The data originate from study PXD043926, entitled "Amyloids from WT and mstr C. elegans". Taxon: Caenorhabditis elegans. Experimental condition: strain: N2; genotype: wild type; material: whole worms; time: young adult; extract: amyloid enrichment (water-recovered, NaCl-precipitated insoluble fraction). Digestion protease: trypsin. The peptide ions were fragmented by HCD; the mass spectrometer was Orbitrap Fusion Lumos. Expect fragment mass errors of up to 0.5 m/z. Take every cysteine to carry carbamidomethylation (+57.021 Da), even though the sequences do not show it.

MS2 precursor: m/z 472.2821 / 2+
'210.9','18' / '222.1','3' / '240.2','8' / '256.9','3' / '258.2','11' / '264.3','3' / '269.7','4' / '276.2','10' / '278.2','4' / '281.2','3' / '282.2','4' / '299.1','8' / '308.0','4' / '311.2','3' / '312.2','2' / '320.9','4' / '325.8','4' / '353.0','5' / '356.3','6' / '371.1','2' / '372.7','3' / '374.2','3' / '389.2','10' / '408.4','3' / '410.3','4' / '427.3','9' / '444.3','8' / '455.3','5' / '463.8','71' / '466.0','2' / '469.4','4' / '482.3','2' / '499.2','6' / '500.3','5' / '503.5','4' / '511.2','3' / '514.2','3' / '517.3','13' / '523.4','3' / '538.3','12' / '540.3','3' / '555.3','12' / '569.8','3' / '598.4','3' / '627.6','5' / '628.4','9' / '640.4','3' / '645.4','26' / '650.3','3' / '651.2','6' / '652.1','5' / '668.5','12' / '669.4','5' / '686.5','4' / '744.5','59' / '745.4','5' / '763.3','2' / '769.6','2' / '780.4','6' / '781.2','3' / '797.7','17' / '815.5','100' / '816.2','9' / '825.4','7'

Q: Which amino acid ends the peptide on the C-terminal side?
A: K, that is, lysine.

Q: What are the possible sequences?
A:
- KAVQQLEK (prob. 99%)

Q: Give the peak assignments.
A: y7 = 815.5, y6 = 744.5, y5 = 645.4, y4 = 517.3, b5 = 555.3, b6 = 668.5, b5-17 = 538.3, y2-18 = 258.2, y2 = 276.2, y3 = 389.2, y5-17 = 628.4, b4 = 427.3, b3 = 299.1, b7-17 = 780.4, y6+i = 745.4, b6+i = 669.4, b3-17 = 282.2, b4-17 = 410.3, b3-18 = 281.2, b6-18 = 650.3

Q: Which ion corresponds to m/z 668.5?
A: That's b6 at m/z 668.5, in other words the first 6 residues (KAVQQL), charge 1+.

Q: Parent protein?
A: Small ribosomal subunit protein eS19 (rps-19, O18650), residues 102 to 109.